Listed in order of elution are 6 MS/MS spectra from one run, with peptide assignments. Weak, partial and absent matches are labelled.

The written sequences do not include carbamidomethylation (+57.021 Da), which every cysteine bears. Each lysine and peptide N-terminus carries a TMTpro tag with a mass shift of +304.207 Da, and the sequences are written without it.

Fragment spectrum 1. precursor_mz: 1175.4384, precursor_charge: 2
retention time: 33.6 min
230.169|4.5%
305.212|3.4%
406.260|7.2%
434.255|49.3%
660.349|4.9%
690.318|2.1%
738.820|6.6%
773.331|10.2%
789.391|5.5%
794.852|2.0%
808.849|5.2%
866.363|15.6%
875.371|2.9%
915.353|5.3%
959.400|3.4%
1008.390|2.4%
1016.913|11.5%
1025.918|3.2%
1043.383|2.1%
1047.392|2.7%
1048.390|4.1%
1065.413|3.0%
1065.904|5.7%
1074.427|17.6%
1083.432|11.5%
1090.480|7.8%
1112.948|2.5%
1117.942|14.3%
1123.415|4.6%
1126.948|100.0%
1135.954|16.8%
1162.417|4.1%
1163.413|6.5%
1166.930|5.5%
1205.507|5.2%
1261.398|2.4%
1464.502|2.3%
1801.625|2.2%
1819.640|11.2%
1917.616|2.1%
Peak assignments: 434.255 -> b1 +E; 660.349 -> b3 +PE; 789.391 -> b4 +E; 1090.480 -> b7 +GED; 1205.507 -> b8 +D; 738.820 -> b10++ +RD; 1065.413 -> b16++; 1047.392 -> y10-H3PO4; 1162.417 -> y11-H3PO4; 773.331 -> b11-H3PO4++; 808.849 -> b12-H3PO4++; 406.260 -> a1; 1166.930 -> precursor-NH3++; 305.212 -> intact tag
Match: EPEEGEDDRDS[Phospho]ANGEDDS, probability 98%
PTMs: phosphorylation on S11

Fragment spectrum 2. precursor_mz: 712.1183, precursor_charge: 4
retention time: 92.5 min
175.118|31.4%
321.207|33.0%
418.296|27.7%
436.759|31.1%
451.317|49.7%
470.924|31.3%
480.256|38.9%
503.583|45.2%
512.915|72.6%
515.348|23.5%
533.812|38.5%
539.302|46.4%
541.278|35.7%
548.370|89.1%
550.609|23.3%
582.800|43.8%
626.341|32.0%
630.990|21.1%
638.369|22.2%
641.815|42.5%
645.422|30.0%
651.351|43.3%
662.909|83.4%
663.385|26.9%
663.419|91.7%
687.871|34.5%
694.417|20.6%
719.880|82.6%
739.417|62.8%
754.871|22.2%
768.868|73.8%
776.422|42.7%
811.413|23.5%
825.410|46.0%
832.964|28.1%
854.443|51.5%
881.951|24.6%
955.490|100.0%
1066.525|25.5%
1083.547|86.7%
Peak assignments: 175.118 -> y1 +R; 539.302 -> y4 +NLH; 638.369 -> y5 +V; 739.417 -> y6 +T; 854.443 -> y7 +D; 955.490 -> y8 +T; 1083.547 -> y9 +Q; 418.296 -> b1 +I; 768.868 -> b10++; 512.915 -> b10+++; 825.410 -> b11++ +L; 550.609 -> b11+++; 881.951 -> b12++ +I; 630.990 -> b13+++ +Q; 1066.525 -> y9-NH3; 651.351 -> b9-H3PO4++; 719.880 -> b10-H3PO4++; 776.422 -> b11-H3PO4++; 832.964 -> b12-H3PO4++
Match: ILAT[Phospho]EDRSEHLIQTDTVNLHR, probability 45% or ILATEDRS[Phospho]EHLIQTDTVNLHR, probability 35%

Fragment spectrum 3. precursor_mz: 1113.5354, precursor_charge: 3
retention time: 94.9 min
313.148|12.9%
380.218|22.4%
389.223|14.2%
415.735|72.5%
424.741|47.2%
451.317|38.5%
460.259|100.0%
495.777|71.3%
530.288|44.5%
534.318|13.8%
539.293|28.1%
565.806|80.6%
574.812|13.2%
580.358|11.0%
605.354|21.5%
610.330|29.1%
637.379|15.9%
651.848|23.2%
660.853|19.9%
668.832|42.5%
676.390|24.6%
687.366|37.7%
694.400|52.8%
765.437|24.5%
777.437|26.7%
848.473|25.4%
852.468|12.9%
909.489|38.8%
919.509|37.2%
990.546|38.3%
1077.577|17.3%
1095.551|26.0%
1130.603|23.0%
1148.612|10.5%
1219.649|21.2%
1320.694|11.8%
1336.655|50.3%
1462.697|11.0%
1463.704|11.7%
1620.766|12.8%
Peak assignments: 451.317 -> y1 +K; 580.358 -> y2 +E; 637.379 -> y3 +G; 694.400 -> y4 +G; 765.437 -> y5 +A; 852.468 -> y6 +S; 909.489 -> y7 +G; 1095.551 -> y9 +GE; 1336.655 -> y12 +PGS; 668.832 -> y12++; 534.318 -> b3 +ASA; 605.354 -> b4 +A; 676.390 -> b5 +A; 777.437 -> b6 +T; 848.473 -> b7 +A; 919.509 -> b8 +A; 990.546 -> b9 +A; 1077.577 -> b10 +S; 1148.612 -> b11 +A; 1219.649 -> b12 +A; 1320.694 -> b13 +T; 1462.697 -> y14-H3PO4; 1620.766 -> y16-H3PO4; 1130.603 -> b11-H2O; 1463.704 -> y14-H3PO4 isotope
Match: ASAAATAAASAATAASAASGS[Phospho]PGSGEGSAGGEK, probability 75% or ASAAATAAASAATAASAAS[Phospho]GSPGSGEGSAGGEK, probability 15% or ASAAATAAASAATAAS[Phospho]AASGSPGSGEGSAGGEK, probability 10%

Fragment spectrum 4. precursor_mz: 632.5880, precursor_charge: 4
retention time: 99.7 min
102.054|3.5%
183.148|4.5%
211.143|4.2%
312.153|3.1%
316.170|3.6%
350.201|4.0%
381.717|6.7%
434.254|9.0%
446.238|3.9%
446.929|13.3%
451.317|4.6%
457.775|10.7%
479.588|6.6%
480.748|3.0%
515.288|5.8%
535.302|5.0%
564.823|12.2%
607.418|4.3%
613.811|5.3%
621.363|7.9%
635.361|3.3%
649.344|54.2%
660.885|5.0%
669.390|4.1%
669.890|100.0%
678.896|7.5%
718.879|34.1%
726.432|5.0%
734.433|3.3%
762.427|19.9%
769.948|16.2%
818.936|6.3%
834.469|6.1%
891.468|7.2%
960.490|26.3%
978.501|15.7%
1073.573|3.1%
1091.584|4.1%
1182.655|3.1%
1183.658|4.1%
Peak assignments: 607.418 -> y2 +KR; 613.811 -> y7++; 718.879 -> y9++ +PL; 479.588 -> y9+++; 818.936 -> y11++ +SL; 434.254 -> b1 +E; 535.302 -> b2 +T; 649.344 -> b3 +N; 762.427 -> b4 +L; 891.468 -> b5 +E; 978.501 -> b6 +S; 1091.584 -> b7 +L; 457.775 -> y5-H3PO4++; 515.288 -> y6-H3PO4++; 564.823 -> y7-H3PO4++; 621.363 -> y8-H3PO4++; 669.890 -> y9-H3PO4++; 726.432 -> y10-H3PO4++; 769.948 -> y11-H3PO4++; 834.469 -> y12-H3PO4++; 960.490 -> b6-H2O; 1073.573 -> b7-H2O; 734.433 -> a4; 183.148 -> LP-CO internal; 211.143 -> LP internal; 102.054 -> imm(E)
Match: ETNLESLPLVDTHS[Phospho]KR, probability 60% or ETNLESLPLVDT[Phospho]HSKR, probability 35%

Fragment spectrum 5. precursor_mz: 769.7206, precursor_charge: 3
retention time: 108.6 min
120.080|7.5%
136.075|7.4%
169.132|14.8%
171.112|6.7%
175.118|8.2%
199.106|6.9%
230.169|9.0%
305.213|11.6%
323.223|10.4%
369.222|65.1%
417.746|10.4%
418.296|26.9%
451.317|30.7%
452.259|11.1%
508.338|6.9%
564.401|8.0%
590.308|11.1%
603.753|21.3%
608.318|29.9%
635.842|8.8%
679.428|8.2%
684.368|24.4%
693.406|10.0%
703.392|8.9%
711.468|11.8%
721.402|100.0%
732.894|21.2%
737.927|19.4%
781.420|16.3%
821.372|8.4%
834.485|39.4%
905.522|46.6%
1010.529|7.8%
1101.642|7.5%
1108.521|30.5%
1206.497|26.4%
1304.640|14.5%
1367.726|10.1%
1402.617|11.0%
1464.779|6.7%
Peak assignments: 175.118 -> y1 +R; 369.222 -> y3 +PP; 1206.497 -> y10; 603.753 -> y10++; 1402.617 -> y12 +PV; 608.318 -> b3 +ESS; 721.402 -> b4 +I; 834.485 -> b5 +I; 905.522 -> b6 +A; 1101.642 -> b8 +PV; 452.259 -> y4-H3PO4; 1108.521 -> y10-H3PO4; 1304.640 -> y12-H3PO4; 590.308 -> b3-H2O; 703.392 -> b4-H2O; 693.406 -> a4; 171.112 -> PT-CO internal; 199.106 -> PT internal; 305.213 -> intact tag
Match: ESSIIAPVPTEDVDT[Phospho]PPR, probability 40% or ESSIIAPVPT[Phospho]EDVDTPPR, probability 35%

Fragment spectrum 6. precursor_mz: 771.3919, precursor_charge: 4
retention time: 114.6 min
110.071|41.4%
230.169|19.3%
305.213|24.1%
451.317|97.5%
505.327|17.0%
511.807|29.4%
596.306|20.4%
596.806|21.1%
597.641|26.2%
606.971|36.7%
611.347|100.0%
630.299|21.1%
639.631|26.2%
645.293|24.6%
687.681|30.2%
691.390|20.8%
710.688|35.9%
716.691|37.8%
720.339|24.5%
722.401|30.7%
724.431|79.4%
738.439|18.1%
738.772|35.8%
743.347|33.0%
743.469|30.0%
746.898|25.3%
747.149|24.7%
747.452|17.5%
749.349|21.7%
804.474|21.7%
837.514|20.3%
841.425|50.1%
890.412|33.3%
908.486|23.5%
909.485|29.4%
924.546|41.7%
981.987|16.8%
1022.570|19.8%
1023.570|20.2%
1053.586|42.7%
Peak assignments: 451.317 -> y1 +K; 611.347 -> y2 +C; 724.431 -> y3 +I; 837.514 -> y4 +L; 924.546 -> y5 +S; 1053.586 -> y6 +E; 981.987 -> y14++; 890.412 -> b10++; 639.631 -> b11+++ +H; 720.339 -> b13+++ +LE; 749.349 -> b14+++ +S; 511.807 -> b4-H3PO4++; 841.425 -> b10-H3PO4++; 746.898 -> precursor-H3PO4++++; 110.071 -> imm(H); 305.213 -> intact tag; 747.149 -> precursor-H3PO4++++ isotope
Match: KTS[Phospho]DANETEDHLESLICK, probability 70% or KT[Phospho]SDANETEDHLESLICK, probability 25%

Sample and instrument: Experimental condition: fraction: 1. enzyme=trypsin. Fragmentation by HCD.